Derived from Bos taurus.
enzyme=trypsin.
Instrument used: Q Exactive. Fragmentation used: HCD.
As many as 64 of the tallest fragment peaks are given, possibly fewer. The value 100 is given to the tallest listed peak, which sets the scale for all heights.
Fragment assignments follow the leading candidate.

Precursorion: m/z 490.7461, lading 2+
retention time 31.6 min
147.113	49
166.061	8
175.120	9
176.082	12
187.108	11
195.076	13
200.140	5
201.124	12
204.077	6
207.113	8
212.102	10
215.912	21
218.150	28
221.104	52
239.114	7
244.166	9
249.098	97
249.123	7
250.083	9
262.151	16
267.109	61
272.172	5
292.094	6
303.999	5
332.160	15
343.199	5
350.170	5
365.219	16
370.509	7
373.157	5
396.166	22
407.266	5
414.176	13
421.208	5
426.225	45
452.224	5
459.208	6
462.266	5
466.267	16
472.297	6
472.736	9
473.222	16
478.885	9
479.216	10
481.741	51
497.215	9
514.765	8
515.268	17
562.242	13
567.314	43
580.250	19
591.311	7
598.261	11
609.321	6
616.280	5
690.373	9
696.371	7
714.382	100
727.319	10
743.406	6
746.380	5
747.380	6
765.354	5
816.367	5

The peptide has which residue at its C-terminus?
Lysine (K)

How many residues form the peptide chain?
Residues: 8.

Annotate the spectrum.
y1+: 147.11
y2-H2O+: 200.14
y2-NH3+: 201.12
y2+: 218.15
a2+: 239.11
b2-H2O+: 249.10
internal-FT: 249.12
b2+: 267.11
internal-FTT-H2O: 332.16
internal-FTT: 350.17
y3+: 365.22
b3-H2O+: 396.17
b3+: 414.18
internal-TTFA: 421.21
y7++: 426.23
y4+: 466.27
precursor-H2O++: 481.74
b4-H2O+: 497.22
y5+: 567.31
b5-H2O+: 598.26
y6-H2O+: 696.37
y6+: 714.38
b7-H2O+: 816.37

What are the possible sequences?
EHFTTFAK, 0.99